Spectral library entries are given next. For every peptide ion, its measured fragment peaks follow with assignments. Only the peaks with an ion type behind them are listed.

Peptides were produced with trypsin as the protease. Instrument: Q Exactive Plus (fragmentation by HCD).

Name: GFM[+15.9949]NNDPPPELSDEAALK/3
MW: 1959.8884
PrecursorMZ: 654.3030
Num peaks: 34
147.112 72 y1
167.118 11 PP-CO internal
177.102 63 a2
185.092 17 DP-CO internal
185.128 11 AL internal
195.112 11 PP internal
199.107 19 PE-CO internal
201.086 54 EA internal
201.122 12 LS internal
205.096 26 b2
213.086 12 DP internal
227.102 73 PE internal
245.076 15 DE internal
260.196 26 y2
262.085 14 M[+15.9949]N internal
272.124 14 EAA internal
324.152 18 PPE internal
331.233 22 y3
352.132 17 b3
402.271 24 y4
421.208 17 PPPE internal
491.153 13 M[+15.9949]NND internal
531.311 44 y5
536.777 20 y10++
542.243 18 PELSD internal
585.306 59 y11++
677.229 24 b6-H2O
678.223 22 b6-NH3
695.243 52 b6
733.368 79 y7
846.449 49 y8
975.493 19 y9
1072.550 100 y10
1169.610 18 y11
Reliability: 99%

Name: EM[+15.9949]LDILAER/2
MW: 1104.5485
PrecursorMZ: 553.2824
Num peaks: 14
84.045 14 E-H2O immonium
86.097 100 L/I immonium
102.055 6 a1
158.092 3 y1-NH3
175.120 22 y1
213.088 4 b2-CH4SO
259.075 21 b2-H2O
277.086 4 b2
304.161 4 y2
375.199 5 y3
488.286 5 y4
601.366 5 y5
716.387 5 y6
829.477 5 y7
Reliability: 99%

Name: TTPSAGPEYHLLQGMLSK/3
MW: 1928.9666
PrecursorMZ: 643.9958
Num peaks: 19
136.076 71 Y immonium
147.113 43 y1
216.135 21 y2-H2O
226.119 24 AGP internal
234.145 100 y2
284.125 8 GPE internal
299.172 12 LQG internal
347.229 26 y3
390.165 8 PEY internal
527.224 9 PEYH internal
535.289 26 y5
663.346 21 y6
708.370 9 y12++
736.878 29 y13++
772.401 27 y14++
776.430 32 y7
889.520 43 y8
1026.581 38 y9
1189.628 9 y10
Reliability: 98%

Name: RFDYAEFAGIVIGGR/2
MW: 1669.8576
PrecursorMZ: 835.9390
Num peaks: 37
120.081 48 F immonium
136.075 28 Y immonium
157.108 18 y1-H2O
158.092 26 y1-NH3
175.118 48 y1
185.164 11 IV-CO internal
213.159 4 IV internal
215.114 5 y2-NH3
228.134 5 IGG internal
270.181 5 GIV internal
272.134 26 y3-NH3
287.152 8 b2-NH3
289.162 13 y3
304.176 11 b2
385.218 10 y4-NH3
402.176 27 b3-NH3
402.242 11 y4
419.202 100 b3
501.310 5 y5
671.416 12 y7
742.449 10 y8
765.324 5 b6-NH3
782.342 15 b6
827.422 83 parent-NH3++
889.526 18 y9
929.420 10 b7
1018.561 14 y10
1040.442 5 b9-NH3
1057.471 31 b9
1089.606 14 y11
1170.553 14 b10
1252.668 56 y12
1350.657 4 y13-NH3
1367.689 12 y13
1382.692 4 b12
1496.740 10 b14
1514.761 17 y14
Reliability: 99%

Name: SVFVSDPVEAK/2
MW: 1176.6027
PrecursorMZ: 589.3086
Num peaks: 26
84.045 6 E-H2O immonium
84.081 16 K-NH3 immonium
88.039 3 D immonium
102.055 6 E immonium
120.081 100 F immonium
129.102 18 y1-H2O
130.086 6 y1-NH3
147.112 9 y1
159.112 94 a2
169.133 9 PV-CO internal
187.107 34 b2
197.128 7 PV internal
213.088 2 DP internal
218.149 11 y2
219.149 34 VF-CO internal
247.142 11 VF internal
300.118 2 SDP internal
326.169 11 PVE internal
329.181 6 y3-H2O
334.175 11 b3
347.191 8 y3
397.208 3 PVEA internal
543.313 34 y5
745.371 18 y7
844.438 3 y8
991.507 3 y9
Reliability: 99%

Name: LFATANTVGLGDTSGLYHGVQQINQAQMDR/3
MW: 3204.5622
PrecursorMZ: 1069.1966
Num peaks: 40
233.164 86 a2
261.159 75 b2
287.134 12 TAN internal
290.148 10 y2
302.150 21 FAT-H2O internal
320.159 12 FAT internal
332.197 26 b3
415.235 20 b4-H2O
421.185 12 y3
486.272 5 b5-H2O
504.277 4 b5
549.243 11 y4
620.281 15 y5
701.356 11 b7-H2O
748.341 11 y6
762.870 16 y13++
862.384 38 y7
929.450 6 y16++
975.461 15 y8
1023.486 12 y18++
1023.991 23 y18++ isotope
1103.526 16 y9
1109.524 32 y20++
1157.543 6 y21-NH3++
1166.067 12 y21++
1186.065 12 y22-NH3++
1194.572 64 y22++
1214.561 6 y10-NH3
1231.590 33 y10
1244.111 16 y23++
1244.604 29 b13-NH3
1294.637 6 y24++
1330.667 20 y11
1331.648 10 b14-NH3
1343.132 15 y25-NH3++
1351.636 18 y25++
1387.176 5 y26++
1387.673 100 y12
1524.736 56 y13
1687.794 29 y14
Reliability: 99%